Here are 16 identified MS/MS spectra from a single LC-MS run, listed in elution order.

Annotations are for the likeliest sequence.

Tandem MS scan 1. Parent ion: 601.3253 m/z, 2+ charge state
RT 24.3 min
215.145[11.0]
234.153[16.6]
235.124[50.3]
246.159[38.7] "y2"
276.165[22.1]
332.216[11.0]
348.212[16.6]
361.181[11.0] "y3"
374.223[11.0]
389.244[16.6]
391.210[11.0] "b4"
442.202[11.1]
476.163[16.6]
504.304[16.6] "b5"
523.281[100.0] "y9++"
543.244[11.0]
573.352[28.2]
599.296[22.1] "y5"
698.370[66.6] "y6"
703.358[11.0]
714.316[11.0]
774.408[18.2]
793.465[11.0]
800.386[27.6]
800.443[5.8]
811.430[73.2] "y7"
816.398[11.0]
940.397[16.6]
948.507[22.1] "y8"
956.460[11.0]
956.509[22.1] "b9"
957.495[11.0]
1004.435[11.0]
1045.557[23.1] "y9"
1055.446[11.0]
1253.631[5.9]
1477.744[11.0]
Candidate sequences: {"GVPHLVTHDAR": "99%"}
Elemental formula: C52H84N18O15
Calculated monoisotopic mass: 1200.6364 Da
Error: -0.3 ppm
Backbone bonds with an ion: 7 of 10
Observed mass: 1200.636 Da

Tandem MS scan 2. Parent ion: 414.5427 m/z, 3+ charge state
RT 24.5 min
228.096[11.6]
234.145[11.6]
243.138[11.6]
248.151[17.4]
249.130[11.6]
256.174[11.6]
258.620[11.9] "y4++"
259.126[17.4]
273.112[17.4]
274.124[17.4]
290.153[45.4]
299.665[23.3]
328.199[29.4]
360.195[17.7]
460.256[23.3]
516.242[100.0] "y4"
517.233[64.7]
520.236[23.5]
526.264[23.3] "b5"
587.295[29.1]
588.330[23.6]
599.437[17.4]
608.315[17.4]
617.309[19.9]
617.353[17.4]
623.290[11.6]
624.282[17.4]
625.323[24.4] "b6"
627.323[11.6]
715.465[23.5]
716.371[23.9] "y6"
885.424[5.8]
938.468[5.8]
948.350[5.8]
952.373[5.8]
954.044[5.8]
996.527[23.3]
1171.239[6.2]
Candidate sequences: {"SSHLTVTPEDR": "85%", "another sequence or form": "15%"}
Elemental formula: C51H84N16O20
Calculated monoisotopic mass: 1240.6048 Da
Error: +1.2 ppm
Backbone bonds with an ion: 3 of 10
Observed mass: 1240.606 Da

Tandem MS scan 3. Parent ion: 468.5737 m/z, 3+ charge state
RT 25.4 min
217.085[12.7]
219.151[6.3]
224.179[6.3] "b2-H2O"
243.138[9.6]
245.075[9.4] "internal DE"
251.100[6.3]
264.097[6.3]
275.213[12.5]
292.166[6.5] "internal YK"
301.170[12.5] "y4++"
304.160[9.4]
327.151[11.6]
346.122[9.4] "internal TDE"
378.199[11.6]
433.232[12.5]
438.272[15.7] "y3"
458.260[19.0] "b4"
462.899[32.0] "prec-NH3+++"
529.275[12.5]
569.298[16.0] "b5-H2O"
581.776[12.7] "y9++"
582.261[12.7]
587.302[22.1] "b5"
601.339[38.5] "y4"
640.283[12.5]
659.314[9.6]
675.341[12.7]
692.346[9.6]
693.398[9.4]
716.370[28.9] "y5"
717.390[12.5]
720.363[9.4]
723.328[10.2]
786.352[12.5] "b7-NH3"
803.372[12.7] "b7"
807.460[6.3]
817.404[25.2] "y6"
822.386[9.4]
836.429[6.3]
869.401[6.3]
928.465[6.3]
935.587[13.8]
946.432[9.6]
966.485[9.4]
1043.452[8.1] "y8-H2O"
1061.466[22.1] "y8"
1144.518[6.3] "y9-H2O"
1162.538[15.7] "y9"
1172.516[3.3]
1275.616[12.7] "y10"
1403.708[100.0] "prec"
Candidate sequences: {"KITDETDYYKK": "99%"}
Elemental formula: C63H98N14O22
Calculated monoisotopic mass: 1402.6980 Da
Error: +0.9 ppm
Backbone bonds with an ion: 8 of 10
Observed mass: 1402.699 Da

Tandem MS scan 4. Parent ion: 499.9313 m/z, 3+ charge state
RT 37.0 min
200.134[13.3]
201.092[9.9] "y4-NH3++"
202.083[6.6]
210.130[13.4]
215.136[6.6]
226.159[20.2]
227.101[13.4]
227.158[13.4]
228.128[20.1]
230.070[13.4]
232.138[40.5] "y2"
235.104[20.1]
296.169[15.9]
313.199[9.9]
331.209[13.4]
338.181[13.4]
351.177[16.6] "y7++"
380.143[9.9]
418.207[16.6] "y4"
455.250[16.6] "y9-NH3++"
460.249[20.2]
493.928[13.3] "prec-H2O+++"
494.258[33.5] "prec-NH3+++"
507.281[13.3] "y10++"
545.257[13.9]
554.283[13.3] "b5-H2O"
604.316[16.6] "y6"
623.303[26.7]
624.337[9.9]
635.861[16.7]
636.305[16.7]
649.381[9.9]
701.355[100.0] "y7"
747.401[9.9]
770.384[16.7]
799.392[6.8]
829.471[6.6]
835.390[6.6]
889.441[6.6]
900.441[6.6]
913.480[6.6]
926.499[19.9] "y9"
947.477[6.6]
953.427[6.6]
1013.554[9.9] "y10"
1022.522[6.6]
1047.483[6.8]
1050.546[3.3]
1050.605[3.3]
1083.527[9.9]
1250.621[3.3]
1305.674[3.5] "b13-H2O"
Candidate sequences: {"QVAWSPKPSVADGR": "90%"}
Elemental formula: C66H104N20O20
Calculated monoisotopic mass: 1496.7736 Da
Error: -1.0 ppm
Backbone bonds with an ion: 6 of 13
Observed mass: 1496.772 Da

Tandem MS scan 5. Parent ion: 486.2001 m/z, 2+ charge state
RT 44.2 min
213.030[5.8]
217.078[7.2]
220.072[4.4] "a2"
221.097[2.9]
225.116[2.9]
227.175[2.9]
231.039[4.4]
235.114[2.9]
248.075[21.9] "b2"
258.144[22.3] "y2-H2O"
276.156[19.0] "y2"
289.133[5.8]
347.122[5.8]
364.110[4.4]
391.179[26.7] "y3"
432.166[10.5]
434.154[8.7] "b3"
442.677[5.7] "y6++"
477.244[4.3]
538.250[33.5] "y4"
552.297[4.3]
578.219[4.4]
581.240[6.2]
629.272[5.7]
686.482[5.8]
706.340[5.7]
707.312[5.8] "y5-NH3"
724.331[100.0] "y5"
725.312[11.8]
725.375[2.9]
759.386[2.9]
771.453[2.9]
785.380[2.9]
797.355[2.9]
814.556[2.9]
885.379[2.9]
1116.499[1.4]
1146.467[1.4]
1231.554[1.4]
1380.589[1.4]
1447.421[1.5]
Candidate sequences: {"SC[Carbamidomethyl]WFDEK": "99%"}
Elemental formula: C43H58N10O14S
Calculated monoisotopic mass: 970.3855 Da
Error: +0.2 ppm
Backbone bonds with an ion: 5 of 6
Observed mass: 970.386 Da

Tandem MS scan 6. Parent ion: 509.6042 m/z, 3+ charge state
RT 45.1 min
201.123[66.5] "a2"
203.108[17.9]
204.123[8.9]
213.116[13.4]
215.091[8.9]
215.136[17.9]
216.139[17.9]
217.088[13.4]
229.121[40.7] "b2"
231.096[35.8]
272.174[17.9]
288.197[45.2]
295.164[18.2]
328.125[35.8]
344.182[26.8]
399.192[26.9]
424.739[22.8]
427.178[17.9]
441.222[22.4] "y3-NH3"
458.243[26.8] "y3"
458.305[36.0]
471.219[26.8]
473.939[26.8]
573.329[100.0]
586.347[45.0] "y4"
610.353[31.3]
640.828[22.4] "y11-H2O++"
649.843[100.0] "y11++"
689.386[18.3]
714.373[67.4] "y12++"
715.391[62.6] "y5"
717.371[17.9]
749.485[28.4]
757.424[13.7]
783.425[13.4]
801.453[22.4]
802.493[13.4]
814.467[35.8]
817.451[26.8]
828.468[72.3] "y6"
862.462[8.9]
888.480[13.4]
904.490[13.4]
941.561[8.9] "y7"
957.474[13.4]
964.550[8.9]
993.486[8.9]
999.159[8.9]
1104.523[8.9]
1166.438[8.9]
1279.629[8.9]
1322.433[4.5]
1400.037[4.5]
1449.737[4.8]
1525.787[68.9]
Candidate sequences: {"VEEGGNIIEKPWR": "99%"}
Elemental formula: C68H107N19O21
Calculated monoisotopic mass: 1525.7889 Da
Error: +1.2 ppm
Backbone bonds with an ion: 7 of 12
Observed mass: 1525.791 Da

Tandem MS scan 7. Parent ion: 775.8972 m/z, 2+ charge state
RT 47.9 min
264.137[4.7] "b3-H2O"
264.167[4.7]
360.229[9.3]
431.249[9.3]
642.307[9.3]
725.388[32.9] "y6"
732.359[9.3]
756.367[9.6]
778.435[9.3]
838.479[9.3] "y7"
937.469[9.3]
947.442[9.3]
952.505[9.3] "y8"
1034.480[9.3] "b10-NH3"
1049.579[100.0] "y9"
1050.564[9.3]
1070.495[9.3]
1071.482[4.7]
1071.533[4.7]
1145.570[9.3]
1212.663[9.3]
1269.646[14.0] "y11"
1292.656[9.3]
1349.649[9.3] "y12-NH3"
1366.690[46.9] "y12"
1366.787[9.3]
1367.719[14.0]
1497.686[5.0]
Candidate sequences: {"SPPGYPNLPQPVER": "90%"}
Elemental formula: C70H107N19O21
Calculated monoisotopic mass: 1549.7889 Da
Error: -5.8 ppm
Backbone bonds with an ion: 6 of 13
Observed mass: 1549.780 Da

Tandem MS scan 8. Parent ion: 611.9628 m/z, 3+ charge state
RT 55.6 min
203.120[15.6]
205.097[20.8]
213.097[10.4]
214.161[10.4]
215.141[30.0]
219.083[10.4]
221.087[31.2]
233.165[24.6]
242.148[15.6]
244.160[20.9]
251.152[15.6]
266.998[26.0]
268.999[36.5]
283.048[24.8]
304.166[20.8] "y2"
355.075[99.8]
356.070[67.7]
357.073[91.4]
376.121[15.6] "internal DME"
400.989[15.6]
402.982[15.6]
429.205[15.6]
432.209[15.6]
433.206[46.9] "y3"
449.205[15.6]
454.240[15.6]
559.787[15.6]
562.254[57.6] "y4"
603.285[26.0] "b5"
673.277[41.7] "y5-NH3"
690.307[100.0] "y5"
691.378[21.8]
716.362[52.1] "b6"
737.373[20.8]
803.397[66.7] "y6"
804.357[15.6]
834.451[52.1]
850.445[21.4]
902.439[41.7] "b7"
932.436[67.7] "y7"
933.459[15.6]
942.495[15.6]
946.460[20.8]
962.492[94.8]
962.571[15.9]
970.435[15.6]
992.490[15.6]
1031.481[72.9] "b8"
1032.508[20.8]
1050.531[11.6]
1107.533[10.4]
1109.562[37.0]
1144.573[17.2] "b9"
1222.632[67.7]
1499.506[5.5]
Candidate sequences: {"VKDMELWELQEEER": "99%"}
Elemental formula: C79H124N20O28S
Calculated monoisotopic mass: 1832.8615 Da
Error: +2.8 ppm
Backbone bonds with an ion: 8 of 13
Observed mass: 1832.867 Da

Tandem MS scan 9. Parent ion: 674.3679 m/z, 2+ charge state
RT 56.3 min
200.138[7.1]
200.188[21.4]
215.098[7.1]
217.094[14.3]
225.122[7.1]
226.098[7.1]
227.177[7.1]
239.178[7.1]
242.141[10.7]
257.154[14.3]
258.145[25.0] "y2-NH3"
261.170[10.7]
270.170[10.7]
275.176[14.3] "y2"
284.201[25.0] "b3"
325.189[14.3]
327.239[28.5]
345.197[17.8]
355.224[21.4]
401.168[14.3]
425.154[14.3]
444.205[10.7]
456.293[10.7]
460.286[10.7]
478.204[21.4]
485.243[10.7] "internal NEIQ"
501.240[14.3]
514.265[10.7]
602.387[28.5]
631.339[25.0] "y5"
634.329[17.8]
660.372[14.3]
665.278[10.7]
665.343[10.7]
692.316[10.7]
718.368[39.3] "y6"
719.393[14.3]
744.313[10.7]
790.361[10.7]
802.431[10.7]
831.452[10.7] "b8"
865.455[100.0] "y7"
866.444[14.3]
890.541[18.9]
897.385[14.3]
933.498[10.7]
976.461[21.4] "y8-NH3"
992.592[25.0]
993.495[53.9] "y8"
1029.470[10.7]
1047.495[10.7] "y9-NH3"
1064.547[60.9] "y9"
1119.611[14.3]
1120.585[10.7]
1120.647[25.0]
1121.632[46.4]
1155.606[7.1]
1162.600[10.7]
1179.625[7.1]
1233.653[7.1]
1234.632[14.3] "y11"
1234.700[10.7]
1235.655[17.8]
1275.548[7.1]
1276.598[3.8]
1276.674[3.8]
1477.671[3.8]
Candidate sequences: {"IGLAQFSNEIQK": "99%"}
Elemental formula: C60H98N16O19
Calculated monoisotopic mass: 1346.7194 Da
Error: +1.4 ppm
Backbone bonds with an ion: 8 of 11
Observed mass: 1346.721 Da

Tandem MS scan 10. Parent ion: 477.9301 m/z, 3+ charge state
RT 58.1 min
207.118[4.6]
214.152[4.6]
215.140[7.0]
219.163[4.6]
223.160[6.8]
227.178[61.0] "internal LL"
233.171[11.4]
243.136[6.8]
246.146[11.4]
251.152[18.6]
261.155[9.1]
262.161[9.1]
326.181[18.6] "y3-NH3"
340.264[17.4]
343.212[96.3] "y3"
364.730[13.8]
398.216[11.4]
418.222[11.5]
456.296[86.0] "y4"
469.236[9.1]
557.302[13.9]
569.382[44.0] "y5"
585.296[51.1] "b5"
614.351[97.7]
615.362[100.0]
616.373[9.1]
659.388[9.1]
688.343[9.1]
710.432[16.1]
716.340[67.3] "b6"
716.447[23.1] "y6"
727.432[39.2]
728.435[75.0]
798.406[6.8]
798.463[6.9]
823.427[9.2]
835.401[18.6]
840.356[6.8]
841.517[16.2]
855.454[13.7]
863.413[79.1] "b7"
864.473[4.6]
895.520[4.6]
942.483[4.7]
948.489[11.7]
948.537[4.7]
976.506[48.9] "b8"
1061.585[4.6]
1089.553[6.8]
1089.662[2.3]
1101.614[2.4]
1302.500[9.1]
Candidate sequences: {"IREGEMFLLPAR": "90%"}
Elemental formula: C64H106N18O17S
Calculated monoisotopic mass: 1430.7704 Da
Error: -1.3 ppm
Backbone bonds with an ion: 5 of 11
Observed mass: 1430.768 Da

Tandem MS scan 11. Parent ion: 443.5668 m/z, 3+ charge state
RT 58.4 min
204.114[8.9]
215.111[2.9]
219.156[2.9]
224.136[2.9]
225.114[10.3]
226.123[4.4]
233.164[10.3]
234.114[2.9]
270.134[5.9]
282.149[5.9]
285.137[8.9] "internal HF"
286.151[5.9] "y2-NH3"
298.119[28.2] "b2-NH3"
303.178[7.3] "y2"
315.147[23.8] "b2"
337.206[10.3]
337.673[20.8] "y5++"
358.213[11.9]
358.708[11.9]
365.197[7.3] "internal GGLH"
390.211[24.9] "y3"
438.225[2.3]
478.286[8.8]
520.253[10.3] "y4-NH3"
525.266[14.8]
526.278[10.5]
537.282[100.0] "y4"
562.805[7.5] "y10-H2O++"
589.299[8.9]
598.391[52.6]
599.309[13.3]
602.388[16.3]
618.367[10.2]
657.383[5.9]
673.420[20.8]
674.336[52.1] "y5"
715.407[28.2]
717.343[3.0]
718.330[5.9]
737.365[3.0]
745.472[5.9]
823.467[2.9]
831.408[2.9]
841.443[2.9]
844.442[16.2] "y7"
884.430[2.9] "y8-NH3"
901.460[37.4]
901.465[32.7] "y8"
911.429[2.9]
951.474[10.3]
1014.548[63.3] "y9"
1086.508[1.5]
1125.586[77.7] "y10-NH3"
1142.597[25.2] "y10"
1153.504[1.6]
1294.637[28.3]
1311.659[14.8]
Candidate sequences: {"WQLGGLHFSQR": "99%"}
Elemental formula: C61H89N19O15
Calculated monoisotopic mass: 1327.6786 Da
Error: +0.0 ppm
Backbone bonds with an ion: 8 of 10
Observed mass: 1327.679 Da

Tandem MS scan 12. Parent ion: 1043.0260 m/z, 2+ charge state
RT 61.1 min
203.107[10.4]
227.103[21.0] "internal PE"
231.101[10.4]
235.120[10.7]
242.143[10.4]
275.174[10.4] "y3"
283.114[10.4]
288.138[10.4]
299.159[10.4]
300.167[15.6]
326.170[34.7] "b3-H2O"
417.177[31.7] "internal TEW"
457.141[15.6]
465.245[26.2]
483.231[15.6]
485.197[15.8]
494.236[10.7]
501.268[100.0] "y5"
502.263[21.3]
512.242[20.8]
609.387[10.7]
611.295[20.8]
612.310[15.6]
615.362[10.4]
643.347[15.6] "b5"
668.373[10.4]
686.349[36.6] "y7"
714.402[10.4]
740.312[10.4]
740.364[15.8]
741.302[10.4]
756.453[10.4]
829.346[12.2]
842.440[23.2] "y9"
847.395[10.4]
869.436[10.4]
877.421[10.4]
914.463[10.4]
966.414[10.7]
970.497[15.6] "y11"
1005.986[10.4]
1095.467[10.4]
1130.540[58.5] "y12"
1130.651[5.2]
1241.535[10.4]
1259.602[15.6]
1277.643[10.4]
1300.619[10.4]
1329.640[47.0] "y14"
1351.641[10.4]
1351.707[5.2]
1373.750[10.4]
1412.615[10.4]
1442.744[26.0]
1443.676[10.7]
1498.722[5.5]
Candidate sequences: {"LTEWIIAQC[Carbamidomethyl]GAGVGQPEAGK": "90%"}
Elemental formula: C91H145N25O29S
Calculated monoisotopic mass: 2084.0361 Da
Error: +0.7 ppm
Backbone bonds with an ion: 8 of 19
Observed mass: 2084.037 Da

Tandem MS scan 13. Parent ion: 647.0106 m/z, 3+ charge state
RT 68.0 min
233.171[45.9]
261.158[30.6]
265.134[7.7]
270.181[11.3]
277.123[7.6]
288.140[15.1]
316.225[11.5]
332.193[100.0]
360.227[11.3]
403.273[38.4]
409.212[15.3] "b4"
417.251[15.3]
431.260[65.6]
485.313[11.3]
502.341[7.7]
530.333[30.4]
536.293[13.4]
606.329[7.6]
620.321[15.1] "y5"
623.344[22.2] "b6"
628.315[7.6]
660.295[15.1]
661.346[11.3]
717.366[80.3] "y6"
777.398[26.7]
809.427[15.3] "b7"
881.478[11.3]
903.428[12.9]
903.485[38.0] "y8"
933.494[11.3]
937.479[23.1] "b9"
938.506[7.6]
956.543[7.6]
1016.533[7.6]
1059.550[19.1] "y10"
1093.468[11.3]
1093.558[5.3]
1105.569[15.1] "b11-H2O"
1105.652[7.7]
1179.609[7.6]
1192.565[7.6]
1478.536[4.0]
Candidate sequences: {"HTVAITWAGVSVPNSPFR": "90%"}
Elemental formula: C89H135N25O24
Calculated monoisotopic mass: 1938.0112 Da
Error: -0.6 ppm
Backbone bonds with an ion: 8 of 17
Observed mass: 1938.010 Da

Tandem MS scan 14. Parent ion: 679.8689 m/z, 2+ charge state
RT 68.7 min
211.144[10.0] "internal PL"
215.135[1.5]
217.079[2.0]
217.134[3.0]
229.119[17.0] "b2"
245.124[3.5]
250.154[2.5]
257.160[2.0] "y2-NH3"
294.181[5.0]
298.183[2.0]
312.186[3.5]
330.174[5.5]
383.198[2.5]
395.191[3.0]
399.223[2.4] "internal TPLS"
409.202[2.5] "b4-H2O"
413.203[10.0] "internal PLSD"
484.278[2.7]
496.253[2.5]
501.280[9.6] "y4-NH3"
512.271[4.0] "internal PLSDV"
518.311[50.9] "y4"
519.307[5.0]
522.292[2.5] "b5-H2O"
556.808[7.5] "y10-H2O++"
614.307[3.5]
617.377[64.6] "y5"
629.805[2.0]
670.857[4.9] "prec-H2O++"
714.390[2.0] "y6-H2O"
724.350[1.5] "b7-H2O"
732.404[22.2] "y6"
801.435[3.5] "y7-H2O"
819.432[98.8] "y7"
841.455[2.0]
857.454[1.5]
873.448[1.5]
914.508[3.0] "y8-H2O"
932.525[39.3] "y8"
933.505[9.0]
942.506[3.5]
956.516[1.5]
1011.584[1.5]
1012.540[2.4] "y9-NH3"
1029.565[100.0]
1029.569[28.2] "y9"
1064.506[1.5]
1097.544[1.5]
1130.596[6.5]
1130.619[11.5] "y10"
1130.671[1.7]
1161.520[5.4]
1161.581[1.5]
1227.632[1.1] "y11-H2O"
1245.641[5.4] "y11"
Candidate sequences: {"LDTPLSDVPFVR": "99%"}
Elemental formula: C62H99N15O19
Calculated monoisotopic mass: 1357.7242 Da
Error: -0.7 ppm
Backbone bonds with an ion: 8 of 11
Observed mass: 1357.723 Da

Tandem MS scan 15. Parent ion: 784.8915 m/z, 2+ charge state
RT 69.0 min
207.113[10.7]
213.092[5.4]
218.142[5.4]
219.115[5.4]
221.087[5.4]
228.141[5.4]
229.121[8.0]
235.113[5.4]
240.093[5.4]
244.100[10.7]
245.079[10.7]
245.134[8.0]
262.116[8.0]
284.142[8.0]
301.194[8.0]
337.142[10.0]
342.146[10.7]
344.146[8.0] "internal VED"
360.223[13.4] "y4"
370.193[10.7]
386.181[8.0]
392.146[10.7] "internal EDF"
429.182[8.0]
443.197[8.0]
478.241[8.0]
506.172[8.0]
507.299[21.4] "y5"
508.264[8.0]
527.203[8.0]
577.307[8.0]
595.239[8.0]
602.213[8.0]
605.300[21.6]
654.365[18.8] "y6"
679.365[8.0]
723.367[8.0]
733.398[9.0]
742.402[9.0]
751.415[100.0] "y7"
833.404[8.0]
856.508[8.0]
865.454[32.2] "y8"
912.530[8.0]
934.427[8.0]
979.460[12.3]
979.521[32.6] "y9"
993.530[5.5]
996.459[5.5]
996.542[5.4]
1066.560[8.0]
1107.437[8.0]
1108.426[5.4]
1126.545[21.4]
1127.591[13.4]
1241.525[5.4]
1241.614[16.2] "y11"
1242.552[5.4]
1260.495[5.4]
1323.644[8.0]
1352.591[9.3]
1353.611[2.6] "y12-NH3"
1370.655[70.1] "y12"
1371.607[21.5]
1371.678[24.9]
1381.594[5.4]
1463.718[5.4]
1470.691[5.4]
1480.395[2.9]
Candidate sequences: {"VVEDFNNPFFGGVK": "99%"}
Elemental formula: C74H105N17O21
Calculated monoisotopic mass: 1567.7671 Da
Error: +0.9 ppm
Backbone bonds with an ion: 8 of 13
Observed mass: 1567.768 Da

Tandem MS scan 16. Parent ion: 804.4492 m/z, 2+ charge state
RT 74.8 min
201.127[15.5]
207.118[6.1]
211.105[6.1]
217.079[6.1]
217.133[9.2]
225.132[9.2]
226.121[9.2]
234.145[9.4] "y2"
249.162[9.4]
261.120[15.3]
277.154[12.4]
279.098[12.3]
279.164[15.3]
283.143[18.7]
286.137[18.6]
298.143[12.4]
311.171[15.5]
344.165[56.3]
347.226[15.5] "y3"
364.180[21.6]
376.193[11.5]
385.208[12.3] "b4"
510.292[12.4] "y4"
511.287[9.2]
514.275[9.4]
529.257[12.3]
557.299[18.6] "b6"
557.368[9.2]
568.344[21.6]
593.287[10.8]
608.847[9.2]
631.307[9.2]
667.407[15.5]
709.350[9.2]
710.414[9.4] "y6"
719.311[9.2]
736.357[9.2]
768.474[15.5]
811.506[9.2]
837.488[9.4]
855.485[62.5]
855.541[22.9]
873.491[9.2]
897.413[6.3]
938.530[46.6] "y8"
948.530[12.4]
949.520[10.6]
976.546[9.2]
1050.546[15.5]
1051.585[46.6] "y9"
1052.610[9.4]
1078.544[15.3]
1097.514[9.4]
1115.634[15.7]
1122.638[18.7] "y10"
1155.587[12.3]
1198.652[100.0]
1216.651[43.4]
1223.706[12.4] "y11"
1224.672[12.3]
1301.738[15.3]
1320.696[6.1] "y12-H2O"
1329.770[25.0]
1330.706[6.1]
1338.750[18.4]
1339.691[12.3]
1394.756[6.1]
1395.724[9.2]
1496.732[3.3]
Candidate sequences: {"VGLDTALDLSLYLSK": "99%"}
Elemental formula: C73H122N16O24
Calculated monoisotopic mass: 1606.8818 Da
Error: +1.3 ppm
Backbone bonds with an ion: 8 of 14
Observed mass: 1606.884 Da

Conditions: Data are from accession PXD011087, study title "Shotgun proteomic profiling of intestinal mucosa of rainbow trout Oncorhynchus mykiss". Sample: Oncorhynchus mykiss. Sample conditions: material: posterior intestinal mucosa; treatment: Yersinia ruckeri biotype 1 (CSF007-82) bath exposure; time: 3 days post exposure; extract: FASP tryptic digest. The protease here was trypsin. Source instrument: TripleTOF 5600.